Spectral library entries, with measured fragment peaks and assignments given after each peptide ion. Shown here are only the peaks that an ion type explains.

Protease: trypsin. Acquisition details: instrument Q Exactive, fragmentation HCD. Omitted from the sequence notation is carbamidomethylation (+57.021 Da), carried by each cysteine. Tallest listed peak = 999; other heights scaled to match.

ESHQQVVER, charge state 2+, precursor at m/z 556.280
[101.071,32] <imm(Q)> / [102.055,31] <a1>
[110.072,646] <imm(H)> / [112.087,36] <imm(R-NH3)>
[158.092,52] <y1-NH3> / [175.119,500] <y1>
[189.087,45] <a2> / [197.104,16] <internal-SH-CO>
[199.071,26] <b2-H2O> / [225.099,182] <internal-SH>
[266.125,124] <internal-HQ> / [287.135,49] <y2-NH3>
[304.162,165] <y2> / [336.130,337] <b3-H2O>
[353.157,127] <internal-SHQ> / [354.141,195] <b3>
[370.708,36] <y6-H2O^2+> / [386.206,26] <y3-NH3>
[403.231,239] <y3> / [439.235,16] <y7-H2O^2+>
[439.731,41] <y7-NH3^2+> / [448.242,925] <y7^2+>
[454.206,14] <a4> / [464.190,147] <b4-H2O>
[481.215,30] <internal-SHQQ> / [482.198,94] <b4>
[482.752,42] <y8-H2O^2+> / [491.758,274] <y8^2+>
[493.253,34] <internal-HQQV> / [502.299,300] <y4>
[547.274,829] <p-H2O^2+> / [592.245,109] <b5-H2O>
[610.263,73] <b5> / [612.349,46] <y5-H2O>
[613.332,97] <y5-NH3> / [630.358,701] <y5>
[691.319,83] <b6-H2O> / [709.334,61] <b6>
[740.403,69] <y6-H2O> / [741.394,214] <y6-NH3>
[758.417,999] <y6> / [790.388,37] <b7-H2O>
[808.396,28] <b7> / [895.474,107] <y7>
[937.432,26] <b8>
How sure: confident, 99%